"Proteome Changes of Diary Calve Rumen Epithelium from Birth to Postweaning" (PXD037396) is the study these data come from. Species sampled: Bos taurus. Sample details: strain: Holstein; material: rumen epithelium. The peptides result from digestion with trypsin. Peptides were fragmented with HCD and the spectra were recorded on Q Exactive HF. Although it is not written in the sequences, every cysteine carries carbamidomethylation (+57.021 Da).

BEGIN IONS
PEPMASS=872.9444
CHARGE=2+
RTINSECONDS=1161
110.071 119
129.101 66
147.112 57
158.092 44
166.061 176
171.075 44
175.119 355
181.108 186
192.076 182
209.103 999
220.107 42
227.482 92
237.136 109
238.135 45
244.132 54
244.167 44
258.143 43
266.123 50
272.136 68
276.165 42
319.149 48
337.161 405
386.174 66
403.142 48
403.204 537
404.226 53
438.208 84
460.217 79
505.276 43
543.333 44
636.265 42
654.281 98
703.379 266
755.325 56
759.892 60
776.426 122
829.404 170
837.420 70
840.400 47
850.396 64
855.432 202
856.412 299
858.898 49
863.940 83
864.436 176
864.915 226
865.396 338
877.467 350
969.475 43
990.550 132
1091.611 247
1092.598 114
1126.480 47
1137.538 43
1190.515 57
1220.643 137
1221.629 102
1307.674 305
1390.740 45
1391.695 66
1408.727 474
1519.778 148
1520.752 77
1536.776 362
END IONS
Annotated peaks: 175.119 (y1) | 276.165 (y2) | 404.226 (y3) | 505.276 (y4) | 776.426 (y7) | 877.467 (y8) | 990.550 (y9) | 1091.611 (y10) | 1220.643 (y11) | 1307.674 (y12) | 1408.727 (y13) | 1536.776 (y14) | 837.420 (y15^2) | 209.103 (b2) | 337.161 (b3) | 438.208 (b4) | 654.281 (b6) | 755.325 (b7) | 969.475 (b9) | 158.092 (y1-NH3) | 1390.740 (y13-H2O) | 1391.695 (y13-NH3) | 1519.778 (y14-NH3) | 759.892 (y14-H2O^2) | 319.149 (b3-H2O) | 636.265 (b6-H2O) | 850.396 (b8-H2O) | 181.108 (a2) | 863.940 (p-H2O^2) | 864.436 (p-NH3^2) | 266.123 (internal HQ) | 110.071 (immonium H)
Proposed sequence: AHQTSETITGTITQTR (near certain, 99%)
Modified residues: none
Chemical formula: C71H121N23O28
Calculated monoisotopic mass: 1743.8751 Da
Precursor error: -0.5 ppm
Matched intensity: 59%
Protein match: Cornulin (CRNN, A0A3Q1M0A1)
Organism: Bos taurus
Measured neutral mass: 1743.874 Da
Stretches of unproven order: G10-I12